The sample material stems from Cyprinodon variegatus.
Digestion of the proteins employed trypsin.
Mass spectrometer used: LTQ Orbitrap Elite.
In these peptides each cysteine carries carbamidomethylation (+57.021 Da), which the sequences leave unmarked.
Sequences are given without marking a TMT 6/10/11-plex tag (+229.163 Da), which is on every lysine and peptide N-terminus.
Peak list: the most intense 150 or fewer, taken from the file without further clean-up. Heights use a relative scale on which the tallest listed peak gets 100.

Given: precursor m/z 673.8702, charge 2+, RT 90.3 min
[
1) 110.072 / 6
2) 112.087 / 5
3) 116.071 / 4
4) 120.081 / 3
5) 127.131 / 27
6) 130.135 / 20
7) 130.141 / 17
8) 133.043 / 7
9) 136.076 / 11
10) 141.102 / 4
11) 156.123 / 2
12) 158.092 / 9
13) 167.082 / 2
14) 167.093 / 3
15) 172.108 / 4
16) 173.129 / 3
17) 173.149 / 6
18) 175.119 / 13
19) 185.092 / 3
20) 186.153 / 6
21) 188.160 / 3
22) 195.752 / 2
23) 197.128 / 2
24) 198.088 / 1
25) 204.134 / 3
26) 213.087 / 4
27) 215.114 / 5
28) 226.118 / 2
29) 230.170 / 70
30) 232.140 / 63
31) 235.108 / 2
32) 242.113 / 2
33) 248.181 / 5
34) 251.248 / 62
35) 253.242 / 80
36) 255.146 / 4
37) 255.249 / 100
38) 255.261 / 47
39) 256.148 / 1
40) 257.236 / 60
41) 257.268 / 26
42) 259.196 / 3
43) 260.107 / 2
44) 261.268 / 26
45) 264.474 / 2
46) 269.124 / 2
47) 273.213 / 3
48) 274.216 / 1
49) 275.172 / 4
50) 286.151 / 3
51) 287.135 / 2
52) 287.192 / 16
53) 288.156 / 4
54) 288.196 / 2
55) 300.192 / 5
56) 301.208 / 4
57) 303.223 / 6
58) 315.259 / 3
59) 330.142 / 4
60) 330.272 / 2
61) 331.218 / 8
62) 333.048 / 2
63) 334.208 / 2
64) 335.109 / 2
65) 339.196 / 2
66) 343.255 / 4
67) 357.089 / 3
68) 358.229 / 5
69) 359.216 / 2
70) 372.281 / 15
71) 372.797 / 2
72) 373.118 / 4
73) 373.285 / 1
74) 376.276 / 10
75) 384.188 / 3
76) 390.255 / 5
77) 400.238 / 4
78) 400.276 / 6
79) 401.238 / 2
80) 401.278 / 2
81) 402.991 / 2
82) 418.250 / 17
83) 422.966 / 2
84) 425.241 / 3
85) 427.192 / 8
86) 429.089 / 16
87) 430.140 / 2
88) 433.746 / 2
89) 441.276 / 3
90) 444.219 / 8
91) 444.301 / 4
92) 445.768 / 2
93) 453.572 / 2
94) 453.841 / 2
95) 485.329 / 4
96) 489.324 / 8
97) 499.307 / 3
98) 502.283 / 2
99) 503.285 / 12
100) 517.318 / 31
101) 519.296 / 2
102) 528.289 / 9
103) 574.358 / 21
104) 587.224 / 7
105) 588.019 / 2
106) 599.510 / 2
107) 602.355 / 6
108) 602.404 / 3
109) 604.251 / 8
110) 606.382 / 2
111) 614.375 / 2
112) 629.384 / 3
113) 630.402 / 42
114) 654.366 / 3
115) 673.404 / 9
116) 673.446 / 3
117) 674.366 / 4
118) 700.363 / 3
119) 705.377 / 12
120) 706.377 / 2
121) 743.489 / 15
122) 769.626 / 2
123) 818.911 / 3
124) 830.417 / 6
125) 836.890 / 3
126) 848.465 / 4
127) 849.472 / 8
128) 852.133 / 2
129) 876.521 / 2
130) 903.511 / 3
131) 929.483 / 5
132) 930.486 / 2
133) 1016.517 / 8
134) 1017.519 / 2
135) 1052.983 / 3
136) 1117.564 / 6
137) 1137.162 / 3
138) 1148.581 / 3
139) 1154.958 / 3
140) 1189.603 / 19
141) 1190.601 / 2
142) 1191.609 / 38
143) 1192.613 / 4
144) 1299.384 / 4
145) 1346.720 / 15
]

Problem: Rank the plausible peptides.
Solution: TSVLICPDGR, confident, 99%

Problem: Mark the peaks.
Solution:
- intact tag, 230.170
- y2, 232.140
- b4, 630.402
- b3, 517.318
- tag reporter, 127.131
- tag reporter, 130.135
- tag reporter, 130.141
- b2, 418.250
- b5, 743.489
- y1, 175.119
- y1-NH3, 158.092
- a3, 489.324
- y4, 444.219
- y5, 604.251
- y4-NH3, 427.192
- b1, 331.218
- y9, 1016.517
- imm. C(cam), 133.043
- y5-NH3, 587.224
- a1, 303.223
- y7, 830.417
- y2-NH3, 215.114
- imm. R-NH3, 112.087
- a2, 390.255
- y8, 929.483
- internal SVL, 300.192
- y3-NH3, 330.142
- internal CPD, 373.118
- b2-H2O, 400.238
- a4, 602.404
- b6, 903.511
- b3-H2O, 499.307
- y8 isotope, 930.486
- internal CPDG, 430.140
- b2-H2O isotope, 401.238
- y9 isotope, 1017.519

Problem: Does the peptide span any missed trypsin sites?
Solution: No.

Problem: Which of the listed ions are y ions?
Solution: y1, y2, y4, y5, y7, y8 and y9.